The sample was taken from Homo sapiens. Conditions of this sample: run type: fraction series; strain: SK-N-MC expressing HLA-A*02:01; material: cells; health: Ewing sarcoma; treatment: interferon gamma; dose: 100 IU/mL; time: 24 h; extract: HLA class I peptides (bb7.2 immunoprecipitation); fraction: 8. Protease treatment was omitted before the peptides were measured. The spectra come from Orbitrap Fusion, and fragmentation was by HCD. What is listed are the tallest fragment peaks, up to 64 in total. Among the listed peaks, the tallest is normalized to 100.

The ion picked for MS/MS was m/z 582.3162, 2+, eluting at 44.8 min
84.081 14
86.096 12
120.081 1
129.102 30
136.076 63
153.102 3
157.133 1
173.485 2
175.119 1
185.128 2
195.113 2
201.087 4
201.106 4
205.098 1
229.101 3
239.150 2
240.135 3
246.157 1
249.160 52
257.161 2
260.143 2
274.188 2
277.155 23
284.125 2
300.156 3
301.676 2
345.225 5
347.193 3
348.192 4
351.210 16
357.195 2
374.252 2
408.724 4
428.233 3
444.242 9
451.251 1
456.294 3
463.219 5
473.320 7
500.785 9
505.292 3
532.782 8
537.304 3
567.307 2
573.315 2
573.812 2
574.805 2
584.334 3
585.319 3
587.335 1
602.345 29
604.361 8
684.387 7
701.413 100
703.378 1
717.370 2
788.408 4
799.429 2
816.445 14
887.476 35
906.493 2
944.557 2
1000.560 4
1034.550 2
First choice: YLADPMKARV (very high, 99%)
Precursor mass error: +0.8 ppm
Protein match: Signal recognition particle 9 kDa protein (SRP9, P49458)
Position in protein: 18-27
Organism: Homo sapiens
Neutral mass: 1162.618 Da
Fragment assignments:
84.081 14 imm. K-NH3
86.096 12 imm. L/I
120.081 1 n/a
129.102 30 n/a
136.076 63 imm. Y
153.102 3 n/a
157.133 1 int. LA-CO
173.485 2 n/a
175.119 1 n/a
185.128 2 int. LA
195.113 2 n/a
201.087 4 n/a
201.106 4 int. PM-CO
205.098 1 n/a
229.101 3 int. PM
239.150 2 n/a
240.135 3 n/a
246.157 1 n/a
249.160 52 a2
257.161 2 y2-NH3
260.143 2 int. MK
274.188 2 y2
277.155 23 b2
284.125 2 int. ADP
300.156 3 int. LAD
301.676 2 n/a
345.225 5 y3
347.193 3 n/a
348.192 4 b3
351.210 16 y6²⁺
357.195 2 int. PMK
374.252 2 n/a
408.724 4 y7²⁺
428.233 3 int. PMKA
444.242 9 y8²⁺
451.251 1 n/a
456.294 3 y4-NH3
463.219 5 b4
473.320 7 y4
500.785 9 y9²⁺
505.292 3 n/a
532.782 8 n/a
537.304 3 n/a
567.307 2 n/a
573.315 2 prec-H2O²⁺
573.812 2 prec-H2O²⁺+i
574.805 2 n/a
584.334 3 int. PMKAR
585.319 3 n/a
587.335 1 y5-NH3
602.345 29 n/a
604.361 8 y5
684.387 7 y6-NH3
701.413 100 y6
703.378 1 n/a
717.370 2 n/a
788.408 4 n/a
799.429 2 n/a
816.445 14 y7
887.476 35 y8
906.493 2 n/a
944.557 2 n/a
1000.560 4 y9
1034.550 2 n/a
Another precursor seems to contribute: KQLEFGLKEA, 2+, precursor 581.83. Ions: 347.193 y3 | 703.378 b6 | 906.493 y8 | 944.557 b8 | 1034.550 y9